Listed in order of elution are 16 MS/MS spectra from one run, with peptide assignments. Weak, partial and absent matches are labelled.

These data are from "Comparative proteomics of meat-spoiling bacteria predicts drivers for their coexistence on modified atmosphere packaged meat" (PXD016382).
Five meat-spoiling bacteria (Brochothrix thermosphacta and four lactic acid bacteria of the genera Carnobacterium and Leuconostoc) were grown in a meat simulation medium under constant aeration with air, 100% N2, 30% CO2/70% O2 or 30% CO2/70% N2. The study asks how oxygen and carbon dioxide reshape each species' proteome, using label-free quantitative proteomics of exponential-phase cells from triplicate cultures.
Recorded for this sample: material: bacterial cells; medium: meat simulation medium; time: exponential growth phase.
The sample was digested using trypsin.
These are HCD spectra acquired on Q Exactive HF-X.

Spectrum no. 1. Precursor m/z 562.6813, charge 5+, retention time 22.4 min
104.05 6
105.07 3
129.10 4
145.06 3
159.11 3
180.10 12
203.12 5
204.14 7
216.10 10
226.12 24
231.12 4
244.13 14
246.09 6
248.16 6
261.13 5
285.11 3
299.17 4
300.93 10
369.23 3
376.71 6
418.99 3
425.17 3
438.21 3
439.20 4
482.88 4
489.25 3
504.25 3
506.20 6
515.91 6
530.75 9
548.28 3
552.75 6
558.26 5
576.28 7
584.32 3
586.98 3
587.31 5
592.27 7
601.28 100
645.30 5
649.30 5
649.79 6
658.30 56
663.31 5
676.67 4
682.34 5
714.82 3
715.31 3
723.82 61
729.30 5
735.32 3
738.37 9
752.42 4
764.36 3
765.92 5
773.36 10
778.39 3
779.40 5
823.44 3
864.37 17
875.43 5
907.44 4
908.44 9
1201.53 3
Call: RASSSSSTNGNGGN[Deamidated]GGGRPPKEPATNPPR at M+1
Match confidence: 0.50
Not ruled out: RASSSSSTNGN[Deamidated]GGNGGGRPPKEPATNPPR at M+1 [0.20]; RASSSSSTN[Deamidated]GNGGNGGGRPPKEPATNPPR at M+1 [0.20]
Ion assignments for the leading candidate:
mz,ion
369.23,y3
376.71,y7++
489.25,b5
576.28,b6
584.32,y5
587.31,y18+++
645.30,b7-H2O
663.31,b7
682.34,y21+++
752.42,y7
764.36,b8
765.92,y15++
823.44,y16++

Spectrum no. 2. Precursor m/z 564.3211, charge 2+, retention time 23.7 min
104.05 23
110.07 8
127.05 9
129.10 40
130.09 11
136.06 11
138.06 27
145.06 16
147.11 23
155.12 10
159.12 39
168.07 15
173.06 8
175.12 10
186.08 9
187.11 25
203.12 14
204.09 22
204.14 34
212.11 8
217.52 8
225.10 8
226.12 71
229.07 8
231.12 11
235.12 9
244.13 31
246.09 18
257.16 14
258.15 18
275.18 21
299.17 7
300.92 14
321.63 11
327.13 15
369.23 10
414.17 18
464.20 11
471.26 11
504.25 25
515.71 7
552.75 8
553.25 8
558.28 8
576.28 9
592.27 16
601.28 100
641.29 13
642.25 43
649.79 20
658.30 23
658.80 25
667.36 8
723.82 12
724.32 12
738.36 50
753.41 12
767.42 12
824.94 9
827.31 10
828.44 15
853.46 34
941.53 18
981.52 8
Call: SVIGRPQN[Deamidated]QK
Match confidence: 0.65
Not ruled out: SVIGRPQ[Deamidated]NQK [0.10]
These differ only in where the modification sits.
Ion assignments for the leading candidate:
mz,ion
129.10,y1-H2O
130.09,y1-NH3
147.11,y1
159.12,a2
187.11,b2
257.16,b5++
258.15,y2-NH3
275.18,y2
471.26,y8++
828.44,y7
853.46,b8
941.53,y8
981.52,b9

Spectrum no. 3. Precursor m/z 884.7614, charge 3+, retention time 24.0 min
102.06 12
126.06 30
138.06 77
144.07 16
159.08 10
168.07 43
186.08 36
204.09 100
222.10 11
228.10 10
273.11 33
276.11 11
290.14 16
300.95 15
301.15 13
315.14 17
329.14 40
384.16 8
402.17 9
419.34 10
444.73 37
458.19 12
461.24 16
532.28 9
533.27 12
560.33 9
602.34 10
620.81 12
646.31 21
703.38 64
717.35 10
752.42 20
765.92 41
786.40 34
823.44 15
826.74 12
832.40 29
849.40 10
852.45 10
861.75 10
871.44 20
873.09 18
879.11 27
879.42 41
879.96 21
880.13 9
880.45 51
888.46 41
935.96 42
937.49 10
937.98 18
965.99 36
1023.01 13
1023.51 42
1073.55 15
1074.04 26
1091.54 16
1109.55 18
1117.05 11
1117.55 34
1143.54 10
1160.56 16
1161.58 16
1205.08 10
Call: ASSSSSTNGNGGN[Deamidated]GGGRPPKEPATNPPR
Match confidence: 0.85
Ion assignments:
mz,ion
102.06,immonium E
159.08,b2
228.10,b3-H2O
315.14,b4-H2O
402.17,b5-H2O
602.34,y11++
752.42,y7
765.92,y15++
823.44,y16++
871.44,y18-H2O++
880.45,y18++
937.49,y19++
965.99,y20++
1023.01,y21++
1073.55,y22++
1074.04,y22++ iso1
1117.05,y23++
1160.56,y24++

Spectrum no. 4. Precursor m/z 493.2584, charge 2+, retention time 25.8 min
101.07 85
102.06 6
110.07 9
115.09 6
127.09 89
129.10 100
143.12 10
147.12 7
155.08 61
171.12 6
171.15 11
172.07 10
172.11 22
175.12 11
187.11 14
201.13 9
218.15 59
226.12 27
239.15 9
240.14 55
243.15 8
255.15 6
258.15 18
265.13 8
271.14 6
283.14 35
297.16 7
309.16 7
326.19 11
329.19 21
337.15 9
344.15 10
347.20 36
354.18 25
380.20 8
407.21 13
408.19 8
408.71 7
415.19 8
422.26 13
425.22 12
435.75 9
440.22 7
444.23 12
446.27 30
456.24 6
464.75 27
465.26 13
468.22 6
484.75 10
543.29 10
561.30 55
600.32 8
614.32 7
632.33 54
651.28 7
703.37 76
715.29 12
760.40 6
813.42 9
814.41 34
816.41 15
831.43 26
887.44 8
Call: GPQAAN[Deamidated]VEKA
Match confidence: 0.99
Ion assignments:
mz,ion
101.07,immonium Q
102.06,immonium E
127.09,a2
155.08,b2
201.13,y2-NH3
218.15,y2
226.12,internal-PQ
240.14,internal-EK-H2O
255.15,a3
258.15,internal-EK
265.13,b3-H2O
271.14,internal-QAA
283.14,b3
297.16,internal-PQA
326.19,a4
329.19,y3-H2O
337.15,b4-NH3
344.15,internal-N[Deamidated]VE
347.20,y3
354.18,b4
407.21,y8-H2O++
408.19,b5-NH3
415.19,internal-AN[Deamidated]VE
425.22,b5
440.22,b9-NH3++
446.27,y4
456.24,y9-NH3++
464.75,y9++
484.75,parent-NH3++
543.29,y5-H2O
561.30,y5
614.32,y6-H2O
632.33,y6
703.37,y7
813.42,y8-H2O
814.41,y8-NH3
831.43,y8

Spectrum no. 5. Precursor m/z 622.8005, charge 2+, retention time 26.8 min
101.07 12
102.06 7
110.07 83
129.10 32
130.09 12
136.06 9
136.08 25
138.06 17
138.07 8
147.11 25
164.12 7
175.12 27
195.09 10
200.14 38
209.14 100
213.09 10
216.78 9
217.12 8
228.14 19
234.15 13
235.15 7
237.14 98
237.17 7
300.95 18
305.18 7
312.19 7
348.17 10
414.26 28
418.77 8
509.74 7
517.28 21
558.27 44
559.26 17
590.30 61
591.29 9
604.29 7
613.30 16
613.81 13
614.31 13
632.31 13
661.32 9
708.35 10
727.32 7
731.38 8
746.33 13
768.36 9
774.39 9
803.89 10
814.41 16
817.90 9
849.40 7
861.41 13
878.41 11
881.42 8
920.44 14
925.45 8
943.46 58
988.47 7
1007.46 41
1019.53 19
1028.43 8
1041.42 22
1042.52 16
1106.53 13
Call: HVEM[Oxidation]VDVNER at M+1
Match confidence: 0.99
Ion assignments:
mz,ion
102.06,immonium E
110.07,immonium H
175.12,y1
209.14,a2
237.14,b2
348.17,b3-H2O
517.28,y4
590.30,parent-CH4SO++
613.30,parent-H2O++
632.31,y5
731.38,y6
814.41,y7-CH4SO
878.41,y7
943.46,y8-CH4SO
1007.46,y8
1042.52,y9-CH4SO
1106.53,y9

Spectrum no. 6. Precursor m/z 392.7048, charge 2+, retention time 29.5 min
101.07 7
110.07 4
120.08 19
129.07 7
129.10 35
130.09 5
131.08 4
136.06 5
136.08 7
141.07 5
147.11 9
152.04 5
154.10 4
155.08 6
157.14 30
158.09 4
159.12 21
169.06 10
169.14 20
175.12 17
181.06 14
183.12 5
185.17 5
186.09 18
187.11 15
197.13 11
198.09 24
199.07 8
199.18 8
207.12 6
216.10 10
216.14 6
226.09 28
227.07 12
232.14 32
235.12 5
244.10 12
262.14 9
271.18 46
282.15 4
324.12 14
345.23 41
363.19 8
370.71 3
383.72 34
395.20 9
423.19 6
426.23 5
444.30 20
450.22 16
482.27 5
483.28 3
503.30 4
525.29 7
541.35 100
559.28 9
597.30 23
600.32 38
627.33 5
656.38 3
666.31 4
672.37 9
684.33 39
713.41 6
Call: VSFSTDK at M+1
Match confidence: 0.99
Ion assignments:
mz,ion
120.08,immonium F
129.10,y1-H2O
130.09,y1-NH3
147.11,y1
159.12,a2
187.11,b2
262.14,y2
363.19,y3
450.22,y4
597.30,y5
666.31,y6-H2O
684.33,y6

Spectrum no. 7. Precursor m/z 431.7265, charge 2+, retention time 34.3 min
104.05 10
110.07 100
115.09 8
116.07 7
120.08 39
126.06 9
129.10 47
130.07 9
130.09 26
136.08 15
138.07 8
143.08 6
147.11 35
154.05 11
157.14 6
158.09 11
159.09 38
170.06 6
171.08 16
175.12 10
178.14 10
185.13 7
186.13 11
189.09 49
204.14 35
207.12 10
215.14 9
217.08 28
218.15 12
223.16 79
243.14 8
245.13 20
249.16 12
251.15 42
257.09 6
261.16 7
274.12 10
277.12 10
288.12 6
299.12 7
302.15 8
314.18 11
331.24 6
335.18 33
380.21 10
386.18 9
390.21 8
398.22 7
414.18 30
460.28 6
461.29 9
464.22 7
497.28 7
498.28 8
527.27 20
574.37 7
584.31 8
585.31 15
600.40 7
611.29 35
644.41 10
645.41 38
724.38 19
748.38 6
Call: HIFEMGK at M+1
Match confidence: 0.99
Ion assignments:
mz,ion
104.05,immonium M
110.07,immonium H
120.08,immonium F
129.10,y1-H2O
130.09,y1-NH3
147.11,y1
186.13,y2-H2O
204.14,y2
223.16,a2
251.15,b2
261.16,internal-IF
277.12,internal-FE
335.18,y3
380.21,b3-H2O
390.21,internal-IFE
398.22,b3
464.22,y4
527.27,b4
611.29,y5
724.38,y6

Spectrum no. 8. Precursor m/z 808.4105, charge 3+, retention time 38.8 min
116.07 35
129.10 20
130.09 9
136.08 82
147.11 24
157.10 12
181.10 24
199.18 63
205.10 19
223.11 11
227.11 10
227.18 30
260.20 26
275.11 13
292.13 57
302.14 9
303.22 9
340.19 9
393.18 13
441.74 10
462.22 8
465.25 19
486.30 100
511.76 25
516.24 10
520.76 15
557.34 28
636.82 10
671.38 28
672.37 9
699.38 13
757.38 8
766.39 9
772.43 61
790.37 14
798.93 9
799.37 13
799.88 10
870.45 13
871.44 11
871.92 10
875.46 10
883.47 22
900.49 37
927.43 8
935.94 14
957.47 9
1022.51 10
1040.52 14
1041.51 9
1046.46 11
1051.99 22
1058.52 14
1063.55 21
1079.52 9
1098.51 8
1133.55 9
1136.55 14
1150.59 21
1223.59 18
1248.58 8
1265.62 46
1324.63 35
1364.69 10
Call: LIDKNN[Deamidated]GNSTVDSYQTNAPELK at M+1
Match confidence: 0.80
Not ruled out: LIDKN[Deamidated]NGNSTVDSYQTNAPELK at M+1 [0.10]
Ion assignments for the leading candidate:
mz,ion
129.10,y1-H2O
130.09,y1-NH3
136.08,immonium Y
147.11,y1
199.18,a2
227.11,internal-PE
227.18,b2
260.20,y2
292.13,internal-YQ
302.14,internal-VDS
340.19,internal-PEL
393.18,internal-YQT
441.74,y8-H2O++
486.30,y4
520.76,b10-H2O++
557.34,y5
636.82,b12++
671.38,y6
699.38,b6
772.43,y7
870.45,b8
883.47,y8-NH3
900.49,y8
957.47,b9
1040.52,b10-H2O
1041.51,b10-NH3
1058.52,b10
1063.55,y9
1150.59,y10
1248.58,y11-NH3
1265.62,y11
1364.69,y12

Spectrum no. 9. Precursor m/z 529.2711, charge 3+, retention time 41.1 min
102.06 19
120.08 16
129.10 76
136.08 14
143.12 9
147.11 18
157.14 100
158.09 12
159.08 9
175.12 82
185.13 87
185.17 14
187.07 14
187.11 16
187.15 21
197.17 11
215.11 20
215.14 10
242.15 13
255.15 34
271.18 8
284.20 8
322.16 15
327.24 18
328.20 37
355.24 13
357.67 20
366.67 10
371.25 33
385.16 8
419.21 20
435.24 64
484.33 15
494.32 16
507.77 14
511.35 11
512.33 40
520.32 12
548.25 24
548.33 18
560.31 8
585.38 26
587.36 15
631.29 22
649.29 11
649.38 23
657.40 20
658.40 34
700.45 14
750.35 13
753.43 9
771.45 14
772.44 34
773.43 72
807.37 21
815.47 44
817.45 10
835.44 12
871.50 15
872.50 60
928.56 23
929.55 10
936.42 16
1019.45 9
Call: RFDETTGETILM[Oxidation]R at M+1
Match confidence: 0.99
Ion assignments:
mz,ion
102.06,immonium E
120.08,immonium F
158.09,y1-NH3
175.12,y1
322.16,y2
366.67,b6-H2O++
371.25,y3-CH4SO
419.21,b3
435.24,y3
484.33,y4-CH4SO
548.25,b4
548.33,y4
585.38,y5-CH4SO
631.29,b5-H2O
649.38,y5
750.35,b6
771.45,y7-CH4SO
807.37,b7
835.44,y7
936.42,b8
1019.45,b9-H2O

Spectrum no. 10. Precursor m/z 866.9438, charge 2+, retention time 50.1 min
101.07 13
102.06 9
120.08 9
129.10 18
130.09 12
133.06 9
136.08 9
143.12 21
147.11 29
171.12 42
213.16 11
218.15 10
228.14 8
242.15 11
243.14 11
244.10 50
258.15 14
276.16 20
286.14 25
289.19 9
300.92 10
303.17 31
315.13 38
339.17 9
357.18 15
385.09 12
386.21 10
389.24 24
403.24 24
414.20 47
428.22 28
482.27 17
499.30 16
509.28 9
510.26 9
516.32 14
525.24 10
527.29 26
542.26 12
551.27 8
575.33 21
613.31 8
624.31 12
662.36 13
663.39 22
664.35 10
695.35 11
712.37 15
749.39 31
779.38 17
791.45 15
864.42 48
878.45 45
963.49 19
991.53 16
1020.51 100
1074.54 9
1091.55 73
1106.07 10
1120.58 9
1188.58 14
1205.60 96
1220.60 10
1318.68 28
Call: VADQLNAGVDSSWLEK at M+1
Match confidence: 0.99
Ion assignments:
mz,ion
101.07,immonium Q
102.06,immonium E
129.10,y1-H2O
130.09,y1-NH3
143.12,a2
147.11,y1
171.12,b2
228.14,internal-LN
242.15,internal-QL
243.14,internal-LE
244.10,internal-DQ
258.15,a3
276.16,y2
286.14,b3
315.13,internal-ADQ
357.18,internal-DQL
386.21,a4
389.24,y3
414.20,b4
428.22,internal-ADQL
499.30,a5
509.28,b5-H2O
510.26,b5-NH3
527.29,b5
575.33,y4
624.31,b6-NH3
662.36,y5
695.35,b7-NH3
712.37,b7
749.39,y6
864.42,y7
963.49,y8
1020.51,y9
1091.55,y10
1188.58,y11-NH3
1205.60,y11
1318.68,y12

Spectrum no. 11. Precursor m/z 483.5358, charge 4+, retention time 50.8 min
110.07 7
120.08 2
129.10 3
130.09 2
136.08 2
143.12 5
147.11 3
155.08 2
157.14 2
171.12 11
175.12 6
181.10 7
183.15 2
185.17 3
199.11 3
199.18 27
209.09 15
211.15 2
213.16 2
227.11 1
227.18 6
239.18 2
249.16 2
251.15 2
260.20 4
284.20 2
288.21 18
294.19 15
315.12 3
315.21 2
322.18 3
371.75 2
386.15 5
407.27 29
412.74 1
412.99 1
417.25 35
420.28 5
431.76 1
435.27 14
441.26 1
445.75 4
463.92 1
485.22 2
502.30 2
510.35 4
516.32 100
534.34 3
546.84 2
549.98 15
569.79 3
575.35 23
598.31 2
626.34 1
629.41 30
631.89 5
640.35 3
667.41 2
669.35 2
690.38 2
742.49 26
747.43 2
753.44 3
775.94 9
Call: VALPGGCAIGTRPIDLHLK
Match confidence: 0.99
Ion assignments:
mz,ion
110.07,immonium H
129.10,y1-H2O
130.09,y1-NH3
143.12,a2
147.11,y1
171.12,b2
260.20,y2
284.20,b3
412.74,y16++++
412.99,y16++++ iso1
510.35,y4
546.84,y9++
549.98,y16+++
575.35,y10++
598.31,b7
631.89,y11++
667.41,y12++
669.35,b8
747.43,y14++
775.94,y15++

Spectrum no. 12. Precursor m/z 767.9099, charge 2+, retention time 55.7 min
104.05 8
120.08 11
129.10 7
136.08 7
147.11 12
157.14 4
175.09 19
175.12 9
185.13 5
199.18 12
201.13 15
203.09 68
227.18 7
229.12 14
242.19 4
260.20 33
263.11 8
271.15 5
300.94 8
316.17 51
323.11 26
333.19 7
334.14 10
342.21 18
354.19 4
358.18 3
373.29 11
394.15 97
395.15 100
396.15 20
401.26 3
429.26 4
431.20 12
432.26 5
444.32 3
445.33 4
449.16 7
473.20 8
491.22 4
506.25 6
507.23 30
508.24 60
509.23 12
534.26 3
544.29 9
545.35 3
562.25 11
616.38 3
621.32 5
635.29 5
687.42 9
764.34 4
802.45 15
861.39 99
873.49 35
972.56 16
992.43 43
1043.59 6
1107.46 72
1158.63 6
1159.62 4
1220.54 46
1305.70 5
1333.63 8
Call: EVFDAVADAALVSAR at M+1
Match confidence: 0.99
Ion assignments:
mz,ion
120.08,immonium F
175.12,y1
201.13,a2
229.12,b2
333.19,y3
358.18,b3-H2O
432.26,y4
473.20,b4-H2O
491.22,b4
545.35,y5
616.38,y6
687.42,y7
802.45,y8
873.49,y9
972.56,y10
1043.59,y11
1158.63,y12
1305.70,y13

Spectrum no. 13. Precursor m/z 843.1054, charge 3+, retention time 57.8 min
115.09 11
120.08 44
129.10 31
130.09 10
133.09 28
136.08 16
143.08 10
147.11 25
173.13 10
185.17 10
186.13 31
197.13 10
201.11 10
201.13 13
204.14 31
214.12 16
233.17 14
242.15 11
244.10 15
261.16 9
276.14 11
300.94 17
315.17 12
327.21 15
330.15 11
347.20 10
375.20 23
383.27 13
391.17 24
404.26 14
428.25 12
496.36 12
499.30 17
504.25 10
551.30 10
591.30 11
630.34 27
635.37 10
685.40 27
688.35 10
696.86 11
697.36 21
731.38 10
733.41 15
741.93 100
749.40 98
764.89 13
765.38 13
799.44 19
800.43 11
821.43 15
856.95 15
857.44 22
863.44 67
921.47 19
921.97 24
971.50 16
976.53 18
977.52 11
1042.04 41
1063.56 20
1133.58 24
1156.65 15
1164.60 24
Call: GKEIAMIFQDPMTSLNPTM[Oxidation]SIGK at M+2
Match confidence: 0.99
Ion assignments:
mz,ion
120.08,immonium F
129.10,y1-H2O
130.09,y1-NH3
147.11,y1
173.13,internal-SL-CO
186.13,b2
201.13,internal-SL
204.14,y2
233.17,internal-IF-CO
244.10,internal-QD
261.16,internal-IF
276.14,internal-FQ
315.17,b3
330.15,internal-PMT
375.20,y7++
391.17,internal-FQD
404.26,y4
428.25,b4
499.30,b5
504.25,internal-IFQD
551.30,y5
630.34,b6
685.40,y7-CH4SO
696.86,y13++
697.36,y13++ iso1
731.38,y7-H2O
749.40,y7
799.44,y8-CH4SO
863.44,y8
976.53,y9
1063.56,y10
1133.58,b10
1164.60,y11

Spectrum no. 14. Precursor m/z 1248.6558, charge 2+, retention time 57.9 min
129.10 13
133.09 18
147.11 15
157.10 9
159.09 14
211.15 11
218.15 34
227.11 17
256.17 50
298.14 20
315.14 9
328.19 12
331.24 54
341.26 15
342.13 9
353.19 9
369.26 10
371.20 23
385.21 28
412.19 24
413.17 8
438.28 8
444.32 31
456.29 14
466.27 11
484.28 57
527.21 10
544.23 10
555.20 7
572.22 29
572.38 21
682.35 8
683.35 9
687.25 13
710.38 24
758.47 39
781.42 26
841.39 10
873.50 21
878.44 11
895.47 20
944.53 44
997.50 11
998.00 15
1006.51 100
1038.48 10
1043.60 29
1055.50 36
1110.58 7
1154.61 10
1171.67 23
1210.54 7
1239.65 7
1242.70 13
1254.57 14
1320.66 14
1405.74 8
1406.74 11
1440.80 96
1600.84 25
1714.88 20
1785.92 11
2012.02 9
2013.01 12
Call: VGVLDPEANC[Carbamidomethyl]PTAQVADWQIIAK at M+1
Match confidence: 0.99
Ion assignments:
mz,ion
129.10,a2
147.11,y1
157.10,b2
159.09,immonium W
218.15,y2
227.11,internal-PE
256.17,b3
298.14,internal-PEA
328.19,internal-VLD
331.24,y3
341.26,a4
342.13,internal-DPE
369.26,b4
385.21,internal-GVLD
412.19,internal-PEAN
413.17,internal-DPEA
444.32,y4
456.29,a5
466.27,b5-H2O
484.28,b5
572.22,internal-PEANC[Carbamidomethyl]
572.38,y5
710.38,b7
758.47,y6
781.42,b8
873.50,y7
878.44,b9-NH3
895.47,b9
944.53,y8
997.50,y18-H2O++
998.00,y18-NH3++
1006.51,y18++
1038.48,b10-NH3
1043.60,y9
1055.50,b10
1171.67,y10
1239.65,parent-NH3++
1242.70,y11
1440.80,y13
1600.84,y14
1714.88,y15
1785.92,y16
2012.02,y18
2013.01,y18 iso1

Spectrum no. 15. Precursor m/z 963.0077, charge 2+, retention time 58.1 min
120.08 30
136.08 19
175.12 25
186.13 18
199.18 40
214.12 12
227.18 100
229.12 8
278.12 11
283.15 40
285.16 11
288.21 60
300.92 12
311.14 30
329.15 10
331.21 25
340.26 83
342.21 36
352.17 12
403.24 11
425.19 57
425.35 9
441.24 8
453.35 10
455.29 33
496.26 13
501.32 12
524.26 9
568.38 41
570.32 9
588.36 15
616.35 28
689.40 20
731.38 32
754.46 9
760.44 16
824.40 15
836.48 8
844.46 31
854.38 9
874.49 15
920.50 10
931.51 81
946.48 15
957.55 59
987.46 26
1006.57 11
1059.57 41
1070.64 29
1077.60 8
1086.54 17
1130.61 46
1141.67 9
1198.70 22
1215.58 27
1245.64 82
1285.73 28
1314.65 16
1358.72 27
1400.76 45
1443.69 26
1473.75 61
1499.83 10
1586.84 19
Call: FYNVDSGAILIDNVDIR at M+1
Match confidence: 0.99
Ion assignments:
mz,ion
120.08,immonium F
136.08,immonium Y
175.12,y1
283.15,a2
288.21,y2
311.14,b2
329.15,internal-NVD
340.26,internal-ILI
342.21,internal-LID
403.24,y3
425.19,b3
455.29,internal-ILID
496.26,a4
524.26,b4
616.35,y5
731.38,y6
844.46,y7
854.38,b8
957.55,y8
1070.64,y9
1141.67,y10
1198.70,y11
1285.73,y12
1400.76,y13
1499.83,y14

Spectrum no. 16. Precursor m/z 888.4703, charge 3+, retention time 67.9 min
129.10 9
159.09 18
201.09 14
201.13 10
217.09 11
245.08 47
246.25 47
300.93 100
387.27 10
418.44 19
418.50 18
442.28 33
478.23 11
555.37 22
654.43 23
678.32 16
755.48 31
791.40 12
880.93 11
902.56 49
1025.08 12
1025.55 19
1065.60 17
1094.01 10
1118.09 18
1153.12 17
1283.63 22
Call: DEIANAGLDRDIWQYFTVLPGIR at M+1
Match confidence: 0.85
Ion assignments:
mz,ion
159.09,immonium W
201.13,internal-TV
217.09,a2
245.08,b2
442.28,y4
555.37,y5
654.43,y6
755.48,y7
880.93,b15++
902.56,y8
1025.08,y17++
1065.60,y9
1153.12,y20++
1283.63,b12